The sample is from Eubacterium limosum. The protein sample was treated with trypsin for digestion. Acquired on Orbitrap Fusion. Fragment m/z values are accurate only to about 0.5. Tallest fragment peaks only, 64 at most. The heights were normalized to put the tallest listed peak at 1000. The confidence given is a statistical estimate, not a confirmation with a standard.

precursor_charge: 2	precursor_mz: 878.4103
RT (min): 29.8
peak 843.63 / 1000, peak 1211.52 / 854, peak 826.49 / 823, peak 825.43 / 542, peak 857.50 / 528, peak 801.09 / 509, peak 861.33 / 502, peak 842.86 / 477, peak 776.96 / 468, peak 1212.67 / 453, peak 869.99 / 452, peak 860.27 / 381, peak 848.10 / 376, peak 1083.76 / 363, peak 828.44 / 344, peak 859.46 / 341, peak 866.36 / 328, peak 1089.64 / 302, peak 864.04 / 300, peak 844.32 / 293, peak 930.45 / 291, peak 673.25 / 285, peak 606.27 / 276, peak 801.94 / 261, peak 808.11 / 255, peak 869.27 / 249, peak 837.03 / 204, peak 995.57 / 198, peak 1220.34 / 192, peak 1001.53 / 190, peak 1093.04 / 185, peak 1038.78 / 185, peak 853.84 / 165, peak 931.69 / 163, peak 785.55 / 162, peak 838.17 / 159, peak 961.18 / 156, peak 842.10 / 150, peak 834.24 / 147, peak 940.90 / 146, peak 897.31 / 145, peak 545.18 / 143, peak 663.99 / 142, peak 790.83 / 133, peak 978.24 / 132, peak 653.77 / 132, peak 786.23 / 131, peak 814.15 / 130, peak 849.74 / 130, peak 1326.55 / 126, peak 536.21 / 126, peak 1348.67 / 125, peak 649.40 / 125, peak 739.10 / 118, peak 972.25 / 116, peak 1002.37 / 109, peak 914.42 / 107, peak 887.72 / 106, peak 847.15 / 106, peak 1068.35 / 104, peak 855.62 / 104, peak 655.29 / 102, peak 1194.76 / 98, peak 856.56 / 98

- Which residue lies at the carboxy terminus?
  K (lysine).

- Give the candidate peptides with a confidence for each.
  {"ADQDDPIAAWHQFNK": "99%"}

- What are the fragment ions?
  536.21 is y4, 545.18 is b5, 663.99 is y11 2+, 673.25 is y5, 785.55 is y13 2+, 826.49 is b8, 842.86 is y14 2+, 859.46 is y6, 897.31 is b9, 930.45 is y7, 1001.53 is y8, 1002.37 is y8 M+1, 1211.52 is y10, 1212.67 is y10 M+1, 1326.55 is y11, 1348.67 is b12